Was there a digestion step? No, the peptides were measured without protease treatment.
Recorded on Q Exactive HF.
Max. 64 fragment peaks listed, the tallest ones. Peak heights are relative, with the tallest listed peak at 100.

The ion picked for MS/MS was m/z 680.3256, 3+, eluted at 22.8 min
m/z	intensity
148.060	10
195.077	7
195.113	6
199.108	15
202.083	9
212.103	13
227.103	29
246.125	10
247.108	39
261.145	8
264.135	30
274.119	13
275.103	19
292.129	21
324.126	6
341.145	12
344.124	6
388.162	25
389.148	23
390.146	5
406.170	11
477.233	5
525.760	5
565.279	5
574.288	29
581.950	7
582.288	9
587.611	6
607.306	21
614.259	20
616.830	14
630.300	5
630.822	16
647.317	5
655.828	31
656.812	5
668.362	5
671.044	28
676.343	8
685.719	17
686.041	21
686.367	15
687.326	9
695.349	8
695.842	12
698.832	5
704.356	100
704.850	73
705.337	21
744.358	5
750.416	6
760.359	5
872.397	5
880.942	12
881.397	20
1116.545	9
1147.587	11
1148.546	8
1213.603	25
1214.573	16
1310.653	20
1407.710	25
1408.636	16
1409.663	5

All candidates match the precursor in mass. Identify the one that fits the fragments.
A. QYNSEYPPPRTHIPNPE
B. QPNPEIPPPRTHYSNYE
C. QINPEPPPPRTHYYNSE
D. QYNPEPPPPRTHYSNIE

It's D: QYNPEPPPPRTHYSNIE. Ion matches (b and y): 3 for A, 1 for B, 2 for C and 11 for D.

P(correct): 0.99
Matched peaks:
- y12^2+, 704.356
- y11^2+, 655.828
- a2, 264.135
- internal PE, 227.103
- y10, 1213.603
- y12, 1407.710
- b3-H2O, 388.162
- b3-NH3, 389.148
- b2, 292.129
- y10^2+, 607.306
- b5-H2O, 614.259
- b15-NH3^2+, 881.397
- y11, 1310.653
- b2-NH3, 275.103
- internal PE-CO, 199.108
- b2-H2O, 274.119
- internal NP, 212.103
- y12-NH3^2+, 695.842
- internal NPE, 341.145
- b3, 406.170
- y1, 148.060
- internal SN, 202.083
- y9, 1116.545
- y2, 261.145
- y12-H2O^2+, 695.349
- internal PP, 195.113
- b12-H2O^2+, 698.832
- y13-NH3^2+, 760.359
- y11-NH3^2+, 647.317